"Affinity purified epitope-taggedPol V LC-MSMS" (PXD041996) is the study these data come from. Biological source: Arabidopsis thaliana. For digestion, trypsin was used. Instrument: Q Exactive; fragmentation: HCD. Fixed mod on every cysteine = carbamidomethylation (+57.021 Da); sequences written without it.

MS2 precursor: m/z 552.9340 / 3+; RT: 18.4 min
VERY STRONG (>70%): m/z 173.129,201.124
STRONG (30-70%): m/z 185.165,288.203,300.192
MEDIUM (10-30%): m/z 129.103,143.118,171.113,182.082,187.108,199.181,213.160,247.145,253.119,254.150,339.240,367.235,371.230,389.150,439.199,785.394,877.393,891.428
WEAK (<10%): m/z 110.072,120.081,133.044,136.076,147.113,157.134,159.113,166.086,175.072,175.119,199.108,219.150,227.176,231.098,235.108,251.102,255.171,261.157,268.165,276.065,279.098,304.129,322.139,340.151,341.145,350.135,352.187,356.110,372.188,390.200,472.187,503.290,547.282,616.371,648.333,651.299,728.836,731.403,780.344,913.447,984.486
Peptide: SIEEDVAQHTSGDLR (99%)
Mods: none
Precursor mass error: +3.1 ppm
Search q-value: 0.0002
Observed mass: 1655.780 Da
Explained peaks: y1 = 175.119, y2 = 288.203, y5 = 547.282, y6 = 648.333, y7 = 785.394, y8 = 913.447, y9 = 984.486, y13^2 = 728.836, b2 = 201.124, a2 = 173.129, immonium H = 110.072